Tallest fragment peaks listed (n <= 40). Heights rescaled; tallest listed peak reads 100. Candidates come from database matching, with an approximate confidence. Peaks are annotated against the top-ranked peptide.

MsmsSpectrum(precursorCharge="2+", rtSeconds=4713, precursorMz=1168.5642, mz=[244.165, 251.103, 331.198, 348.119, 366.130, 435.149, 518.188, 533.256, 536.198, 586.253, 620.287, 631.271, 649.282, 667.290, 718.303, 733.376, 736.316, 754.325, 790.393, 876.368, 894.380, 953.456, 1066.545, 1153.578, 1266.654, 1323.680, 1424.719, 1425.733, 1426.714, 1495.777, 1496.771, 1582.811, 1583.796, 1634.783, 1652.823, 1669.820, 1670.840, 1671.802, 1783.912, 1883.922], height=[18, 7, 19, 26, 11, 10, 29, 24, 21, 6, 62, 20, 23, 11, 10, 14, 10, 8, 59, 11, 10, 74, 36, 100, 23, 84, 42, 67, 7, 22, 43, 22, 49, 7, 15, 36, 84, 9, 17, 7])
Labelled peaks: y2 (244.165) | int. SY (251.103) | y3 (331.198) | b3-H2O (348.119) | b3 (366.130) | b4-H2O (435.149) | y5 (533.256) | b5-H2O (536.198) | y6 (620.287) | b6-H2O (649.282) | b6 (667.290) | y7 (733.376) | b7-H2O (736.316) | b7 (754.325) | y8 (790.393) | b9-H2O (894.380) | y9 (953.456) | y10 (1066.545) | y11 (1153.578) | y12 (1266.654) | y13 (1323.680) | y14 (1424.719) | y14 isotope (1425.733) | y15 (1495.777) | y16 (1582.811) | y17-NH3 (1652.823) | y17 (1669.820)
Suggested sequence: DSYSTLSSATGLSIYGLSSDSPK
Reliability: 99%
Mods: none; Mass error: +3.1 ppm; Bonds covered: 16 of 22; Source protein: thioredoxin-dependent peroxiredoxin (SMACR_05546, A0A8S8ZXN1); Precursor neutral mass: 2335.114 Da; Residues whose order the peaks leave open: D1-Y3, S4-L6, S19-D20, P22-K23

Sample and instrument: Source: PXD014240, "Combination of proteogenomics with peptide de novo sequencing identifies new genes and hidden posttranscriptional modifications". The sample derives from Sordaria macrospora. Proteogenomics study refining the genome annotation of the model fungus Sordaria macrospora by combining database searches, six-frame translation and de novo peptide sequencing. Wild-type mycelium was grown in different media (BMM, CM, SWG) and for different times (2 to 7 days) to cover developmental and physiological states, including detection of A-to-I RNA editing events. Sample conditions: strain: R19027 (wild type); genotype: wild type; genome: PRJNA391581; material: mycelium; time: 7 days; medium: BMM liquid medium; method: trypsin digestion, pH 8. Peptides were generated by digestion with trypsin.